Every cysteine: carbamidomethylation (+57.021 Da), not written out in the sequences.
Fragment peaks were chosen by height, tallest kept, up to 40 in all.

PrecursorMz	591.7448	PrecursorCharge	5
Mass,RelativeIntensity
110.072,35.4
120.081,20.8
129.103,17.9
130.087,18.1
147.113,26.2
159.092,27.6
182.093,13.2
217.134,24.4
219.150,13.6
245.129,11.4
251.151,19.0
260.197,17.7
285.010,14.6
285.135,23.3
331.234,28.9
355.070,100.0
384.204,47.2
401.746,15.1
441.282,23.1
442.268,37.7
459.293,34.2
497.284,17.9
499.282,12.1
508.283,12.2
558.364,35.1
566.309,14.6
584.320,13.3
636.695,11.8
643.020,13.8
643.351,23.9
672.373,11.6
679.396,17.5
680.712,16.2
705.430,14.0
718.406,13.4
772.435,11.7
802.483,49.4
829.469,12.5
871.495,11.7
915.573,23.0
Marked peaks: 147.113 [y1 +K] | 260.197 [y2 +L] | 331.234 [y3 +A] | 459.293 [y4 +Q] | 558.364 [y5 +V] | 705.430 [y6 +F] | 802.483 [y7 +P] | 401.746 [y7++] | 915.573 [y8 +L] | 384.204 [b3 +VFH] | 497.284 [b4 +L] | 584.320 [b5 +S] | 643.020 [b16+++] | 680.712 [b17+++ +I] | 718.406 [b18+++ +L] | 129.103 [y1-H2O] | 130.087 [y1-NH3] | 441.282 [y4-H2O] | 442.268 [y4-NH3] | 566.309 [b5-H2O] | 679.396 [b6-H2O] | 219.150 [a2] | 217.134 [int PF-CO] | 245.129 [int PF] | 251.151 [int HL] | 285.135 [int FH] | 110.072 [imm. H] | 120.081 [imm. F] | 159.092 [imm. W] | 643.351 [b16+++ M+1]
Top candidate: VFHLSLSQSVVLRHHWILPFVQALK, 99%
Mods: none
Chemical formula: C142H220N38O31
Monoisotopic mass: 2953.6807 Da
Bonds covered: 12 of 24
Source protein: U6 snRNA phosphodiesterase 1 (USB1, Q9BQ65)
Position in protein: 118-142
Residues whose order the peaks leave open: V1-H3, L6-W16

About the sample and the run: The sample analysed here came from Homo sapiens. Proteolysis was carried out with trypsin. The technique used to fragment the peptides was HCD.